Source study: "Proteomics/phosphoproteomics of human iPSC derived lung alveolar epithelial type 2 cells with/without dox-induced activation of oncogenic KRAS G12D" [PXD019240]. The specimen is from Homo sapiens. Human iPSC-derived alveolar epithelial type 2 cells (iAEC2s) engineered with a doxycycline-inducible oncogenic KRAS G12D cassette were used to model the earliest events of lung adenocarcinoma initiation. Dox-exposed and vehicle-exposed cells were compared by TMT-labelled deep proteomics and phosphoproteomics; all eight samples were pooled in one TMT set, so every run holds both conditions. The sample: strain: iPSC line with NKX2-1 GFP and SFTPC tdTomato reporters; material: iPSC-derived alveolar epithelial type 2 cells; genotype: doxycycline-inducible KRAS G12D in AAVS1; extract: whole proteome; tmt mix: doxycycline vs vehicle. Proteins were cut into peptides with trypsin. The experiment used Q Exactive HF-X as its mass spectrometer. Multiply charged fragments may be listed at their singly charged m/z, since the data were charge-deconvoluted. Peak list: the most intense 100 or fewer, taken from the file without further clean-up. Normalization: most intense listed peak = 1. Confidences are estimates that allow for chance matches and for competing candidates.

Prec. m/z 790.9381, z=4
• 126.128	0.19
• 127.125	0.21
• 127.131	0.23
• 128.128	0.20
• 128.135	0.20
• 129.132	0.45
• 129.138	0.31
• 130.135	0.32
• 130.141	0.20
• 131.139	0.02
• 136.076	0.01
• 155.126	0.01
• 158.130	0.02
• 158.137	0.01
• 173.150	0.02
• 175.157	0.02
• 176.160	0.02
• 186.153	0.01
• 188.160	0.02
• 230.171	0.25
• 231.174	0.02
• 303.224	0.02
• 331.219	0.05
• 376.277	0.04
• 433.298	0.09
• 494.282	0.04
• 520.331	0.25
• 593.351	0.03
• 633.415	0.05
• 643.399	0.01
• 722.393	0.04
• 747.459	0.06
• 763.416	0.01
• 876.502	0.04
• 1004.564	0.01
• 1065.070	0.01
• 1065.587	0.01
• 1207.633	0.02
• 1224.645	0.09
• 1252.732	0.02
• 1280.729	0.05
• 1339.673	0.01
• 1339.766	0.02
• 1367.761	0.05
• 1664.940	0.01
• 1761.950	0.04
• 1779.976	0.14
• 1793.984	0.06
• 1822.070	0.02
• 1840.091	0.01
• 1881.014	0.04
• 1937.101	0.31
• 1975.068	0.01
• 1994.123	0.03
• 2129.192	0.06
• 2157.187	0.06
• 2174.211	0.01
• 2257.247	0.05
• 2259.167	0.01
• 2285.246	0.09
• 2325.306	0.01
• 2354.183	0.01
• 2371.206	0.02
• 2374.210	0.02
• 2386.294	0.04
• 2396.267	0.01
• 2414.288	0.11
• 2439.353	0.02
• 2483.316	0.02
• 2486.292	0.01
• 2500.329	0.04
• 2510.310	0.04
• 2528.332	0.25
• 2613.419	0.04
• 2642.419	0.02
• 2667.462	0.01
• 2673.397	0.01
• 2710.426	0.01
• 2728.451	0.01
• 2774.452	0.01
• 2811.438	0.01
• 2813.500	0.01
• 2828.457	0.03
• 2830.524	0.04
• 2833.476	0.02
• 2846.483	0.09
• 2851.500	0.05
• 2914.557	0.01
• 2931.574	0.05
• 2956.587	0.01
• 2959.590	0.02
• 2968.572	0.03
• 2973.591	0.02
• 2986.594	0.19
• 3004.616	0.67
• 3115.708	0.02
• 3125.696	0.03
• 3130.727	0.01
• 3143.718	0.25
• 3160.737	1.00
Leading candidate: (+229.16)-TYVENSK(+229.16)SPK(+229.16)DGYQENISGK(+229.16) (confidence 0.99)
Theoretical neutral mass: 3159.7223 Da
Backbone bonds with an ion: 17 of 19
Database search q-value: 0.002
Order not shown by the fragments: S6-K7, P9-K10
Fragment ions: {"3160.737": "parent", "129.132": "reporter ion", "130.135": "reporter ion", "1937.101": "b11", "129.138": "reporter ion", "230.171": "tag ion", "2528.332": "b16", "520.331": "y3", "127.131": "reporter ion", "127.125": "reporter ion", "128.128": "reporter ion", "128.135": "reporter ion", "130.141": "reporter ion", "126.128": "reporter ion", "2414.288": "b15", "2285.246": "b14", "1224.645": "y9", "433.298": "y2", "747.459": "y5", "2157.187": "b13", "1793.984": "y12", "2129.192": "a13", "633.415": "y4", "1280.729": "b7", "331.219": "b1", "2257.247": "a14", "1367.761": "b8", "2510.310": "b16-18", "2386.294": "a15", "2500.329": "a16", "876.502": "y6", "376.277": "y1", "722.393": "b4", "2830.524": "y19", "494.282": "b2", "1881.014": "y13", "593.351": "b3", "1994.123": "b12", "1252.732": "a7", "231.174": "tag ion isotope", "1339.766": "a8", "303.224": "a1", "131.139": "reporter ion", "2439.353": "y16", "1822.070": "b10", "2710.426": "b18-18", "136.076": "immonium Y", "1004.564": "y7", "2325.306": "y15", "1339.673": "y10", "2728.451": "b18", "2813.500": "y19-17", "2667.462": "y18", "2396.267": "b15-18"}